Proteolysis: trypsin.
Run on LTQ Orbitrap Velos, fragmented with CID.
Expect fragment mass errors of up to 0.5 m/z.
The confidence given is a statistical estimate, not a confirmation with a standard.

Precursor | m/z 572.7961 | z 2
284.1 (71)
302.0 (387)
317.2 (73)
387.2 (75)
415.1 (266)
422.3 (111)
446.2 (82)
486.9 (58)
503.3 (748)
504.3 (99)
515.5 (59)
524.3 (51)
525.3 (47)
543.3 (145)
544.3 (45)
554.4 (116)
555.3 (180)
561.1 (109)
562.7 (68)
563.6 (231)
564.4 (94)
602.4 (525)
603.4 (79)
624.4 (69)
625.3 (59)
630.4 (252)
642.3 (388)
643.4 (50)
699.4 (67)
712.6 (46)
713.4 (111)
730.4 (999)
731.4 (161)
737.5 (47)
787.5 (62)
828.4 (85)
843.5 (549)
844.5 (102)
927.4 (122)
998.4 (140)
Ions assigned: b3-18 = 284.1, b3 = 302.0, y3 = 317.2, a4 = 387.2, b4 = 415.1, y8(2+) = 422.3, y4 = 446.2, y9(2+) = 486.9, y5 = 503.3, y5 13C = 504.3, y10(2+) = 515.5, b5 = 543.3, b5 13C = 544.3, prec-18(2+) = 563.6, y6 = 602.4, y6 13C = 603.4, b6-18 = 624.4, b6 = 642.3, b6 13C = 643.4, b7 = 699.4, y7-17 = 713.4, y7 = 730.4, y7 13C = 731.4, b8 = 828.4, y8 = 843.5, y8 13C = 844.5, b9 = 927.4, b10 = 998.4
Likeliest peptide: DGEIQVGEVAK
Estimated probability: 99%
Could also be: nothing close
Mods: none; Elemental formula: C48H81N13O19; Precursor mass error: +0.4 ppm; Explained intensity: 84%; Bond coverage: 10 of 10; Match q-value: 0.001; Neutral mass: 1143.578 Da; Order not fixed by the main ion series: none